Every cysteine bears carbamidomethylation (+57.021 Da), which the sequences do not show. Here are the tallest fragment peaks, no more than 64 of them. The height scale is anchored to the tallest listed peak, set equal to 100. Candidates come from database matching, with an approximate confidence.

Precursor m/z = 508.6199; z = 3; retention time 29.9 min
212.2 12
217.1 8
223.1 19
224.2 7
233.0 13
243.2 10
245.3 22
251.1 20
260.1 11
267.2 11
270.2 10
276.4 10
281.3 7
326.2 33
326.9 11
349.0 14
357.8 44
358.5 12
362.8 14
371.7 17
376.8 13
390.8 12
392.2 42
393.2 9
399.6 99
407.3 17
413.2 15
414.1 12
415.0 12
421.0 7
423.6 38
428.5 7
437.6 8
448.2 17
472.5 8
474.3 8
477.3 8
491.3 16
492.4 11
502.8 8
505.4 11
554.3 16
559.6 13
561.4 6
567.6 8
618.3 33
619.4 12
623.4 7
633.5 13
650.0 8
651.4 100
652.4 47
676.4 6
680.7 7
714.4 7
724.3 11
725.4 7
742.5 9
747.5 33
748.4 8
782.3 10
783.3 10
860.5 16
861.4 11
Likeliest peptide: HIKLSYMPFFIK 0.99
Modified residues: none | Precursor mass error: +0.6 ppm | Matched intensity: 36% | Cleavages seen: 6 of 11 | Source protein: Lipoamide acyltransferase component of branched-chain alpha-keto acid dehydrogenase complex, mitochondrial (dbt-1, Q23571) | Location: 268-279 | Neutral mass: 1522.838 Da | Order not shown by the fragments: H1-I2, K3-Y6, I11-K12
Peak annotations: 223.1 a2; 243.2 y2-17; 251.1 b2; 260.1 y2; 326.2 y5^2+; 371.7 b6^2+; 392.2 y6^2+; 407.3 y3; 474.3 b4-18; 502.8 p-18^3+; 554.3 y4; 559.6 b9^2+; 561.4 b5-18; 651.4 y5; 652.4 y5 13C; 742.5 b6; 782.3 y6

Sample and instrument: Biological source: Caenorhabditis elegans. Experimental condition: strain: N2; genotype: wild type; material: whole worms; time: young adult; extract: amyloid enrichment (water-recovered, NaCl-precipitated insoluble fraction). Protein cleavage by trypsin. Setup: Orbitrap Fusion Lumos, HCD. Expect fragment mass errors of up to 0.5 m/z.